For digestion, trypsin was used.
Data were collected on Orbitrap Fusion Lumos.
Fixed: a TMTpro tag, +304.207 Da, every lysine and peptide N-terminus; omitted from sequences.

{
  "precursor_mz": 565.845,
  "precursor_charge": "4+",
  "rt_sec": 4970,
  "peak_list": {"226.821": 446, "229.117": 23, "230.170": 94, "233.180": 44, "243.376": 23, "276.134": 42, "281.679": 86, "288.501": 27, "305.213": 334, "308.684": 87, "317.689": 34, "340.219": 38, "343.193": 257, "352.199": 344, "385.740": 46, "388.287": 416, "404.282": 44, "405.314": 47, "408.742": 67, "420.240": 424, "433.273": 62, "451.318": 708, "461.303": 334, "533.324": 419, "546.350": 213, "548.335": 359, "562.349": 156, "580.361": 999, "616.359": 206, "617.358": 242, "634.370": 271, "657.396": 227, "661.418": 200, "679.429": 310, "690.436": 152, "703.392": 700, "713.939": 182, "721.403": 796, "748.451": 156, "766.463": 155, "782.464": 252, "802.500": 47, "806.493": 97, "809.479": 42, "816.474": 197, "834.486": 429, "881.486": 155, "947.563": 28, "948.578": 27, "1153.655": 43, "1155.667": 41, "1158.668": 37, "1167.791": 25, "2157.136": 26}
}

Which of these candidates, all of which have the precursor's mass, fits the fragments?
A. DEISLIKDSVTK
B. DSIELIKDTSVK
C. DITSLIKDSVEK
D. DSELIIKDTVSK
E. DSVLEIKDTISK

The answer is C, DITSLIKDSVEK.

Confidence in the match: confident
Peak identities: [(580.361, "y2"), (721.403, "b4"), (451.318, "y1"), (703.392, "b4-H2O"), (834.486, "b5"), (420.240, "b1"), (533.324, "b2"), (548.335, "int KD"), (305.213, "cleaved tag"), (679.429, "y3"), (634.370, "b3"), (782.464, "b9-H2O²⁺"), (657.396, "y6²⁺"), (616.359, "b3-H2O"), (661.418, "y3-H2O"), (816.474, "b5-H2O"), (713.939, "y7²⁺"), (562.349, "y2-H2O"), (748.451, "y4-H2O"), (766.463, "y4"), (881.486, "y5"), (690.436, "b7²⁺"), (806.493, "a5"), (281.679, "y2-H2O²⁺"), (340.219, "y3²⁺"), (947.563, "b6"), (229.117, "int VE")]